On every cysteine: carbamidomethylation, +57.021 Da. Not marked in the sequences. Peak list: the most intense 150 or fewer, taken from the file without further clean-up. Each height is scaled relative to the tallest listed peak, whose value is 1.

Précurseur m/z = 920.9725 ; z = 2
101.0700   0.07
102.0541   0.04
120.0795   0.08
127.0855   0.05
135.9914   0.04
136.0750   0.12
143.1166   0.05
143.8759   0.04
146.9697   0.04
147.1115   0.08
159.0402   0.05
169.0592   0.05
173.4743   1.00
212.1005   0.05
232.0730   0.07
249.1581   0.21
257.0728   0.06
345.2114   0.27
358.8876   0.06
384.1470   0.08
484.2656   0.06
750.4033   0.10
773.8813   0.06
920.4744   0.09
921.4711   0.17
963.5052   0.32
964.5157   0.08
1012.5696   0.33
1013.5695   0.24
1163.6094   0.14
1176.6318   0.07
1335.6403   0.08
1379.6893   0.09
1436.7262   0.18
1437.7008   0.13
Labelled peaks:
| m/z | ion |
|---|---|
| 147.1115 | y1 |
| 345.2114 | y3 |
| 750.4033 | y6 |
| 963.5052 | y9 |
| 1163.6094 | y11 |
| 1379.6893 | y13 |
| 1436.7262 | y14 |
| 773.8813 | y15-H2O^2 |
| 249.1581 | a2 |
| 101.0700 | imm(Q) |
| 102.0541 | imm(E) |
| 136.0750 | imm(Y) |
| 964.5157 | y9 13C |
First choice: YLQGSESIGGVYLEPTK 0.90
PTMs: none
Chemical formula: C83H129N19O28
Calculated monoisotopic mass: 1839.9254 Da
Precursor error: +2.7 ppm
Backbone bonds with an ion: 7 of 16
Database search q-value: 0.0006
Precursor neutral mass: 1839.930 Da
Order not fixed by the main ion series: Y1-Q3, S5-E6, S7-I8, G9-V11, Y12-E14, P15-T16

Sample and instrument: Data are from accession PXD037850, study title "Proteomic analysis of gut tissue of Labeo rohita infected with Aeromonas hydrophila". organism=Labeo rohita. Sample conditions: material: intestine tissue; treatment: vehicle (PBS injection); time: 48 hours post infection. Peptides were produced with trypsin as the protease. How were the spectra acquired? On Orbitrap Fusion, using HCD.